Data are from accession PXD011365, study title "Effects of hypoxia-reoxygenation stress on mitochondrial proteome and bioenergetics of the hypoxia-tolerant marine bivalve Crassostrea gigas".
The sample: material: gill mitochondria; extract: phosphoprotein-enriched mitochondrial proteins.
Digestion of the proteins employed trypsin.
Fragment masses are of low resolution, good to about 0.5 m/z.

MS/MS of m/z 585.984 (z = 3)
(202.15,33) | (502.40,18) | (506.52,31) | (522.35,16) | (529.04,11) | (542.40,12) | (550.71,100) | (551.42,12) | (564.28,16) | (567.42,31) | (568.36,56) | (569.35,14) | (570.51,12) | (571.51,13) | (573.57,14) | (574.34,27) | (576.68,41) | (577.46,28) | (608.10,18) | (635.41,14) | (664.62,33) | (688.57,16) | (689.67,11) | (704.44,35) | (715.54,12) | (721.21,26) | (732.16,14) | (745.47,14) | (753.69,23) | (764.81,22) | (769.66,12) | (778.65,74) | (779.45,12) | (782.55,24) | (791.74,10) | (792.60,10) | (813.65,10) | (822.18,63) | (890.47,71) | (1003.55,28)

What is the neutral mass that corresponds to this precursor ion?
In daltons, 1754.930, from (m/z − 1.00728) × 3.

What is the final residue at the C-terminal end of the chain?
Lysine, written K.

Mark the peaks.
- b5, 542.40
- y9^2+, 550.71
- y5, 564.28
- y10^2+, 608.10
- y11^2+, 664.62
- y12^2+, 721.21
- b13^2+, 732.16
- y13^2+, 778.65
- y14^2+, 822.18

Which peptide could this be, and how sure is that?
LSDLLDRLEHGVNFK (confidence 99%)

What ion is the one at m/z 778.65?
At m/z 778.65: y13^2+, corresponding to the last 13 residues (DLLDRLEHGVNFK), charge 2+.

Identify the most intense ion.
Peak m/z 550.71 -> y9^2+: the last 9 residues (RLEHGVNFK), charge 2+.

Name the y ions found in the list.
y5, y9, y10, y11, y12, y13 and y14.